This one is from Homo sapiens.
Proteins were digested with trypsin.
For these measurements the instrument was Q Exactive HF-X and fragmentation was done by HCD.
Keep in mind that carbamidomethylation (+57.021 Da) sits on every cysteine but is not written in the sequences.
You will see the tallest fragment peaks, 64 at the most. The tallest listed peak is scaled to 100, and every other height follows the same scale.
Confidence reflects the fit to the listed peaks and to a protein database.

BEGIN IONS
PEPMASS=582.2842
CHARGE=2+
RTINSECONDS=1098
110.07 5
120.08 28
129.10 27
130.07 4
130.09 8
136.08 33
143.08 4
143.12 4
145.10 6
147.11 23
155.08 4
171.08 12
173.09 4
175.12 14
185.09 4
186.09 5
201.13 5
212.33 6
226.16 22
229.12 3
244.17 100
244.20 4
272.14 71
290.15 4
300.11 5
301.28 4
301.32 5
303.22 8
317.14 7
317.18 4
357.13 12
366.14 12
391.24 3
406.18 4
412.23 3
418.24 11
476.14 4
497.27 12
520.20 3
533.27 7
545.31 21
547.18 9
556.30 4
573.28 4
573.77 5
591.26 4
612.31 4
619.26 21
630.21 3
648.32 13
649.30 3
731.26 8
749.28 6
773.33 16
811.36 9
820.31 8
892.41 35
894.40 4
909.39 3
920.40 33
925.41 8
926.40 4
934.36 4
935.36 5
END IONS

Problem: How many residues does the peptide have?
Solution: Length: 10 residues.

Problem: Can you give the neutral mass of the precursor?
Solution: First m/z − 1.00728, then × 2: 1162.554 Da.

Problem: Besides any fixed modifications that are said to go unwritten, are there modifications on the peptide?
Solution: Reportable modification: yes; deamidation on N2.

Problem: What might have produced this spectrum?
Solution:
- RN[+0.9840]SMEPGFPK, 98%

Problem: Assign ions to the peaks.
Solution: 120.08 immonium F; 129.10 y1-18; 130.09 y1-17; 147.11 y1; 155.08 internal-PG; 226.16 y2-18; 244.17 y2; 272.14 b2; 391.24 y3; 545.31 y5; 573.28 parent-18(2+); 573.77 parent-17(2+); 591.26 a5; 619.26 b5; 773.33 b7; 892.41 a8; 920.40 b8

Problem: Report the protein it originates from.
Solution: Stromelysin-1 (MMP3, P08254), residues 415 to 424.

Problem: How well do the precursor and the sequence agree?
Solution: By calculation the m/z is 582.2793, which means an error of +8.4 ppm.

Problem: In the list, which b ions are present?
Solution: b2, b5, b7 and b8.

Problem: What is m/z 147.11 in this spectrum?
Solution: m/z 147.11 is labelled y1, which refers to the last residue (K), charge 1+.